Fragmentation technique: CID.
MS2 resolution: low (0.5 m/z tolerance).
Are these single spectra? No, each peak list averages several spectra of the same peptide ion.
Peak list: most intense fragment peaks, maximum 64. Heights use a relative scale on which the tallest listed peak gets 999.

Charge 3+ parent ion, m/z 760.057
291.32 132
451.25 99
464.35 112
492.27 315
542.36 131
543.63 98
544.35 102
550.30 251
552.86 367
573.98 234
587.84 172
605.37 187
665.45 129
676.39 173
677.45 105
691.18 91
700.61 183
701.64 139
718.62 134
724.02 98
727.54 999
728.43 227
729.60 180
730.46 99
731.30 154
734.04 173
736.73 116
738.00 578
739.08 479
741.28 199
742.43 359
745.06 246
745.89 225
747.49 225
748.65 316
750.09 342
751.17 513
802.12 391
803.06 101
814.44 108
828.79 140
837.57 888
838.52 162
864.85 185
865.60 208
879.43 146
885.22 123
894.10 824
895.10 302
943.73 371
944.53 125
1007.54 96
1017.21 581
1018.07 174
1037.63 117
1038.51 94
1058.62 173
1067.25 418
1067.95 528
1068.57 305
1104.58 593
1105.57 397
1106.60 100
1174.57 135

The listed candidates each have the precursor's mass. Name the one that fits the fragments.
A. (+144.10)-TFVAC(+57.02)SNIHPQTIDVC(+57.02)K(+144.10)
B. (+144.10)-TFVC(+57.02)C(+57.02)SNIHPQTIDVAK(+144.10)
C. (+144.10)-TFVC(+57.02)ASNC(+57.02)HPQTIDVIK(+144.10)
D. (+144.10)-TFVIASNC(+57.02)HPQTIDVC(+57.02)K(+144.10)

D fits best.

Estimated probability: 0.99
Identified fragments: {"291.32": "y1", "451.25": "y2", "464.35": "a3", "492.27": "b3", "550.30": "y3", "552.86": "y8²⁺", "587.84": "b9²⁺", "605.37": "b4", "665.45": "y4", "676.39": "b5", "700.61": "b11²⁺", "751.17": "b12²⁺", "802.12": "y12²⁺", "837.57": "y13²⁺", "864.85": "b14²⁺", "879.43": "y6", "894.10": "y14²⁺", "943.73": "y15²⁺", "1007.54": "y7", "1017.21": "y16²⁺", "1037.63": "b8", "1038.51": "b8+i", "1104.58": "y8", "1105.57": "y8+i", "1174.57": "b9"}